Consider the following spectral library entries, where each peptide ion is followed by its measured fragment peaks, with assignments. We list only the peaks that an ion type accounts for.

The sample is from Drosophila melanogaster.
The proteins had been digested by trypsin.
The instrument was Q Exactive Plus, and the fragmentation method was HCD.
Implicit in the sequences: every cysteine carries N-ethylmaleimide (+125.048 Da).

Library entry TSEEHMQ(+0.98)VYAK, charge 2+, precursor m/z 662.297
110.07:421 immonium H
129.10:948 y1-H2O
130.09:524 y1-NH3
136.08:264 immonium Y
147.11:999 y1
161.09:350 a2
189.09:350 b2
200.14:286 y2-H2O
218.15:554 y2
300.12:201 b3-H2O
381.21:283 y3
439.22:175 y7(2+)
480.28:140 y4
494.73:247 y8-H2O(2+)
556.24:165 a5
559.26:181 y9-H2O(2+)
568.26:246 y9(2+)
584.23:188 b5
609.33:146 y5
611.77:470 y10(2+)
653.30:473 precursor-H2O(2+)
715.27:170 b6
740.36:387 y6
844.31:154 b7
877.42:459 y7
943.38:270 b8
1006.46:241 y8
1106.45:256 b9
1135.51:193 y9
1177.49:267 b10
Probability: 0.99